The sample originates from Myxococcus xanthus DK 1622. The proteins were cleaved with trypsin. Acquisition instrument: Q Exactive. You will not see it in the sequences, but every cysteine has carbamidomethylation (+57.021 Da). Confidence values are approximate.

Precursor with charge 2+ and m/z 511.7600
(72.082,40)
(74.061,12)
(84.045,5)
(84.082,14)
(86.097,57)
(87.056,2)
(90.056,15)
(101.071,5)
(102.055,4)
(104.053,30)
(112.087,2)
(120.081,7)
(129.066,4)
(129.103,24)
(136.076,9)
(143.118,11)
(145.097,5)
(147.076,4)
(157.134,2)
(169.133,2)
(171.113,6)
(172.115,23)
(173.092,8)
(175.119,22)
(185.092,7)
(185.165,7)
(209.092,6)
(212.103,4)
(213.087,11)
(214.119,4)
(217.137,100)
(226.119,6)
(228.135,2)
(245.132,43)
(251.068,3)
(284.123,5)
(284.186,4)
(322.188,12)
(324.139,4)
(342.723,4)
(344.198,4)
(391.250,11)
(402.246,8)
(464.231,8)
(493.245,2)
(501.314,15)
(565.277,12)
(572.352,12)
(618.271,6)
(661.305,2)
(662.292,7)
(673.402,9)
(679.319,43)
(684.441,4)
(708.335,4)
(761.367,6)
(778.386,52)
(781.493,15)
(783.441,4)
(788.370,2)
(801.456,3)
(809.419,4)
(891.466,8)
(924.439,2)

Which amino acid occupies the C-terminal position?
R, arginine.

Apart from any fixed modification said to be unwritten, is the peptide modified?
Nope.

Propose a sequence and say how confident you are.
MLVNTGTMR
How sure: 0.99

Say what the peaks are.
72.08	imm V
74.06	imm T
86.10	imm L/I
87.06	imm N
104.05	imm M
112.09	imm R-NH3
175.12	y1
214.12	internal VN
217.14	a2
245.13	b2
344.20	b3
464.23	y4
565.28	y5
661.31	y6-H2O
662.29	y6-NH3
679.32	y6
761.37	y7-NH3
778.39	y7
891.47	y8
Likely also present: SSDKEALGATAVNIR (3+), giving y3 402.25, y4 501.31, y5 572.35, b6 618.27, y6 673.40, y8 801.46